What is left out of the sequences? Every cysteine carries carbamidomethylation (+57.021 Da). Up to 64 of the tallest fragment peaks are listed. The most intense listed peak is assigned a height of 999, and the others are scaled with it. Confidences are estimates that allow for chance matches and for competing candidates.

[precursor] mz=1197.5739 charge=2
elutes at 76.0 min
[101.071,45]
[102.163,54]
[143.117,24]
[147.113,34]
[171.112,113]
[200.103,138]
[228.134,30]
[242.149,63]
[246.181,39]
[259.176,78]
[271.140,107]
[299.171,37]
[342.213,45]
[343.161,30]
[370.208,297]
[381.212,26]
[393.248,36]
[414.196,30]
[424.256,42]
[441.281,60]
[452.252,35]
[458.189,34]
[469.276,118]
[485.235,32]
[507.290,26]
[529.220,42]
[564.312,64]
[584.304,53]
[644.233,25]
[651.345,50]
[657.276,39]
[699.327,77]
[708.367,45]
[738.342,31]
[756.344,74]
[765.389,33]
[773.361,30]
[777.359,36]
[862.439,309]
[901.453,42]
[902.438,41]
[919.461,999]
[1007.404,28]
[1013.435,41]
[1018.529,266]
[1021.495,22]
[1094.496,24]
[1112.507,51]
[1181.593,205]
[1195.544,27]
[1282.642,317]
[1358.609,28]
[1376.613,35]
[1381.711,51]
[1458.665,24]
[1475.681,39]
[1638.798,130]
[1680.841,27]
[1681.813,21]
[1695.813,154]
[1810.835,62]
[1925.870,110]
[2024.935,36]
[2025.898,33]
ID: VAAQVDDGPCVTYVGPGGSGNFVK
Confidence: high, 99%
Modified residues: only the fixed ones
Formula: C104H160N28O35S
Mass error: +0.5 ppm
From protein: 6-phosphogluconate dehydrogenase, decarboxylating (Mp_6g16320, A0AAF6BSN3)
Protein's organism: Marchantia polymorpha
Observed mass: 2393.133 Da
Annotation:
101.071  Q immonium
143.117  a2+
147.113  y1+
171.112  b2+
200.103  internal-AQ
228.134  internal-QV
242.149  b3+
246.181  y2+
271.140  internal-AAQ
299.171  internal-AQV
342.213  a4+
343.161  internal-QVD
370.208  b4+
393.248  y3+
414.196  internal-AQVD
441.281  a5+
452.252  b5-NH3+
458.189  internal-QVDD
469.276  b5+
507.290  y4+
564.312  y5+
584.304  b6+
651.345  y6+
699.327  b7+
708.367  y7+
738.342  b8-H2O+
756.344  b8+
765.389  y8+
862.439  y9+
901.453  y10-H2O+
902.438  y10-NH3+
919.461  y10+
1013.435  b10+
1018.529  y11+
1094.496  b11-H2O+
1112.507  b11+
1181.593  y12+
1195.544  b12-H2O+
1282.642  y13+
1358.609  b13-H2O+
1376.613  b13+
1381.711  y14+
1458.665  b14-NH3+
1475.681  b14+
1638.798  y16+
1695.813  y17+
1810.835  y18+
1925.870  y19+
2024.935  y20+

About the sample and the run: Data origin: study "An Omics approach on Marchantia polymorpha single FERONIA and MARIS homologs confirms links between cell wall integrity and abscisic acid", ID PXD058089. organism=Marchantia polymorpha. Sample details: run type: fraction series; material: thallus with rhizoids; pooled conditions: Tak-1, Tak-2, Mpfer-1, Mpmri-1; extract: strong cation exchange fractionation; fraction: SCX fraction 5. Proteins were proteolysed with trypsin. Tandem mass spectra were obtained on Q Exactive Plus by means of HCD fragmentation.